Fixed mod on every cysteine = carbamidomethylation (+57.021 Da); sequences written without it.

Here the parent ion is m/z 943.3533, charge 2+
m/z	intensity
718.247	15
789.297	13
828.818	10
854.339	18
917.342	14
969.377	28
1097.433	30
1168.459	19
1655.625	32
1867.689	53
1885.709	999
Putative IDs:
1) TEQDDEAQDEEEEYR [0.90]
PTMs: none; Molecular formula: C74H108N20O38; Monoisotopic mass: 1884.7133 Da; Backbone bonds with an ion: 5 of 14; Neutral mass: 1884.692 Da
Peak identities: 1885.709 parent; 1655.625 y(13); 1097.433 y(8); 969.377 y(7); 1168.459 y(9); 854.339 y(6); 718.247 b(6); 917.342 b(8); 789.297 b(7)

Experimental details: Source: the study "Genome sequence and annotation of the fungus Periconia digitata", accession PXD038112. In terms of species, the sample is from Periconia digitata. Sample details: strain: Y3 (CNCM I-4278); material: mycelium. The sample was digested using trypsin. The spectra were recorded on timsTOF Pro.